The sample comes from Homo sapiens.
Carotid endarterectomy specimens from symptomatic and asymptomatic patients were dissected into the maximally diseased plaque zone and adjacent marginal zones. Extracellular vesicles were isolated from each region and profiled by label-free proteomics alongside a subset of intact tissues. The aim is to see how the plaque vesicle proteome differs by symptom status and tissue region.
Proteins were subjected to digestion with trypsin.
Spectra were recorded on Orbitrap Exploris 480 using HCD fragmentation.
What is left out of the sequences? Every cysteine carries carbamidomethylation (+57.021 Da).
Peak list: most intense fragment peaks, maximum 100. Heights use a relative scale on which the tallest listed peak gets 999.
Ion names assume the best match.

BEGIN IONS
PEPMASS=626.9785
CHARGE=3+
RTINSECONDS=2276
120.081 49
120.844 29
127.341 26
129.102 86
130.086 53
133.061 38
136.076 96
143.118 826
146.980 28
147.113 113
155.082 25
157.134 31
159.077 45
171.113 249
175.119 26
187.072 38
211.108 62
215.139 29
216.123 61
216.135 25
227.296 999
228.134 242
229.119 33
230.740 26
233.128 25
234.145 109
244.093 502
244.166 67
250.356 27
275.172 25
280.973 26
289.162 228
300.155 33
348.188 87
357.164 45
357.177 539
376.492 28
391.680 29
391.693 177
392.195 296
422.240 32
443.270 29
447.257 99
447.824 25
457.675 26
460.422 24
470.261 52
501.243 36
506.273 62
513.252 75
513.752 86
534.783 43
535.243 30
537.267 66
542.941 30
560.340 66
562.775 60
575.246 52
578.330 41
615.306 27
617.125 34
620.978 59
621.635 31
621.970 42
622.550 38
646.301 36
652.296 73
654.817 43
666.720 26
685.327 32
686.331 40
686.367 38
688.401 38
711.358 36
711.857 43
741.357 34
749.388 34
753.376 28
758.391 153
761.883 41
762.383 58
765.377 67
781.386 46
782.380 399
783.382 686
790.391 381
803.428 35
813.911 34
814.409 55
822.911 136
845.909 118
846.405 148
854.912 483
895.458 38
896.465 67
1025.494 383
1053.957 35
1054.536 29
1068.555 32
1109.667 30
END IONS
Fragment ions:
- y1 +K, 147.113
- y2 +S, 234.145
- y3 +N, 348.188
- y4 +V, 447.257
- y5 +I, 560.340
- y6 +Q, 688.401
- y7 +D, 803.428
- y11++, 654.817
- y12++ +I, 711.358
- y13++ +T, 761.883
- y14++ +G, 790.391
- y15++ +E, 854.912
- b2 +GL, 171.113
- b3 +E, 300.155
- b4 +G, 357.177
- y1-H2O, 129.102
- y1-NH3, 130.086
- y2-H2O, 216.135
- y11-NH3++, 646.301
- y14-CH4SO++, 758.391
- y14-H2O++, 781.386
- y15-CH4SO++, 822.911
- y15-H2O++, 845.909
- y15-NH3++, 846.405
- a2, 143.118
- precursor-H2O+++, 620.978
- y12++ iso1, 711.857
- y13++ iso1, 762.383
Likeliest peptide: GLEGTIRSDM(ox)DQIVNSK
Confidence: 0.99
Elemental formula: C76H131N23O30S | Calculated mass: 1877.9153 Da | Species: Homo sapiens